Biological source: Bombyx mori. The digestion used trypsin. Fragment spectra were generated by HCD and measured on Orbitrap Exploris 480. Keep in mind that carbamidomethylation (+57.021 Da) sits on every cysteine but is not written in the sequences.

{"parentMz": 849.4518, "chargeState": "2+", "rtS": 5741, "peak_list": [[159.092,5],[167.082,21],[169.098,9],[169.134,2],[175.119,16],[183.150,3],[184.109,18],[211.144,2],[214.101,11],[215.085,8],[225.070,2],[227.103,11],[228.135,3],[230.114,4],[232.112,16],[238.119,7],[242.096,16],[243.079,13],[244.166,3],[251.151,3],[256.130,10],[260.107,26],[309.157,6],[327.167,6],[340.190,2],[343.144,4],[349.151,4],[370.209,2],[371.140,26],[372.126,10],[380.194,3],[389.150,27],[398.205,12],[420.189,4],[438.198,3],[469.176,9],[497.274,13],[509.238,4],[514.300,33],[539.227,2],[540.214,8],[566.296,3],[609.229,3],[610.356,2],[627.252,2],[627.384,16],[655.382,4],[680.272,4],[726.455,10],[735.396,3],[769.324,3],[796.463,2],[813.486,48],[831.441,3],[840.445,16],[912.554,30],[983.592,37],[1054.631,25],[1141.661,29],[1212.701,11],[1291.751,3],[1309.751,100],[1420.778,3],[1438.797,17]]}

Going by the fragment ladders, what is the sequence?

The neutral mass is 1696.889 Da for the 2+ precursor at m/z 849.4518.

The y ions, taken from the C-terminus, build up from water plus a proton (19.018):
y1 175.119: +156.101 = R
y(n) 514.300: +339.181 = an open gap
y(n) 627.384: +113.084 = L/I
y(n) 726.455: +99.071 = V
y(n) 813.486: +87.031 = S
y(n) 912.554: +99.068 = V
y(n) 983.592: +71.038 = A
y(n) 1054.631: +71.039 = A
y(n) 1141.661: +87.030 = S
y(n) 1212.701: +71.040 = A
y(n) 1309.751: +97.050 = P
y(n) 1438.797: +129.046 = E
From the last y ion to the intact peptide (MH+): 259.10 = a gap that fits C(+57.02) + V, or M + Q (order open)

The b-ion series, read from the N-terminus, with a start of 1.007 (one proton):
b2 260.107: +259.100 = a gap that fits C(+57.02) + V, or M + Q (order open)
b3 389.150: +129.043 = E

What the steps support is (259.100 Da)EPASAAVSVL(339.181 Da)R; they leave the rest open. Any L could be I.

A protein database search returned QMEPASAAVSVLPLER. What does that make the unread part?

QM weighs 259.099, for the gap of 259.100.
PLE weighs 339.179, for the gap of 339.181.
The peptide's calculated mass is 1696.882 Da.

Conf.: 99%
Fragment matches:
y1 +R	175.119
y4 +PLE	514.300
y5 +L	627.384
y6 +V	726.455
y7 +S	813.486
y8 +V	912.554
y9 +A	983.592
y10 +A	1054.631
y11 +S	1141.661
y12 +A	1212.701
y13 +P	1309.751
y13++	655.382
y14 +E	1438.797
b2 +QM	260.107
b3 +E	389.150
y4-NH3	497.274
y5-NH3	610.356
y7-NH3	796.463
y13-H2O	1291.751
y14-H2O	1420.778
b2-H2O	242.096
b2-NH3	243.079
b3-H2O	371.140
b3-NH3	372.126
b4-NH3	469.176
b5-H2O	539.227
b5-NH3	540.214
b6-NH3	627.252
b8-NH3	769.324
a2	232.112
prec-H2O++	840.445
internal-PA	169.098
internal-LP-CO	183.150
internal-LP	211.144
internal-EP	227.103
internal-ASA	230.114
internal-PAS-H2O	238.119
internal-PAS	256.130
internal-PASA	327.167
internal-PLE	340.190
internal-PASAA	398.205